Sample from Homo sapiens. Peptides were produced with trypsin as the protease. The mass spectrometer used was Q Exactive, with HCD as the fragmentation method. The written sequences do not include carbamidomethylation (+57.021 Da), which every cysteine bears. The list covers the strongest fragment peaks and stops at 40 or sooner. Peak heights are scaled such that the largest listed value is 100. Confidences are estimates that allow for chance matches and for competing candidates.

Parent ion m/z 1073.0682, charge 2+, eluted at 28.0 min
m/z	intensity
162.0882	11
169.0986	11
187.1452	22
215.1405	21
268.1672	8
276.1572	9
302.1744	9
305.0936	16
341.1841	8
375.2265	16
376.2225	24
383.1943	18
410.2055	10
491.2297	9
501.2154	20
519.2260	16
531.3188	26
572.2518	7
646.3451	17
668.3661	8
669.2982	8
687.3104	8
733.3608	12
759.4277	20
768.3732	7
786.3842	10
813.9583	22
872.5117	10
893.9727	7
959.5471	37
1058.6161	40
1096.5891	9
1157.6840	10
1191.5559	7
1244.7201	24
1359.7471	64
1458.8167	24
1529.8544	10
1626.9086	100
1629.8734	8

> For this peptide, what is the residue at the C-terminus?
K, lysine.

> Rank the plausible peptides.
TLSGCPAVDSVVSLLDGVVEK [secure]

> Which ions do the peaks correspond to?
  276.1572 y2
  375.2265 y3
  531.3188 y5
  646.3451 y6
  759.4277 y7
  872.5117 y8
  959.5471 y9
  1058.6161 y10
  1157.6840 y11
  1244.7201 y12
  1359.7471 y13
  1458.8167 y14
  1529.8544 y15
  1626.9086 y16
  813.9583 y16 2+
  893.9727 y17 2+
  215.1405 b2
  302.1744 b3
  519.2260 b5
  786.3842 b8
  341.1841 b4-H2O
  501.2154 b5-H2O
  768.3732 b8-H2O
  187.1452 a2
  491.2297 a5
  169.0986 internal PA
  268.1672 internal PAV
  305.0936 internal SGC
  383.1943 internal PAVD

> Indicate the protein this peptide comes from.
E3 ubiquitin-protein transferase MAEA (MAEA, Q7L5Y9), residues 57 to 77.

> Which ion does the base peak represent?
The m/z 1626.9086 peak is y16, meaning the last 16 residues (PAVDSVVSLLDGVVEK), charge 1+.

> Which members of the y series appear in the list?
y2, y3, y5, y6, y7, y8, y9, y10, y11, y12, y13, y14, y15, y16 and y17.

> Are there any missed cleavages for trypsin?
No missed cleavages.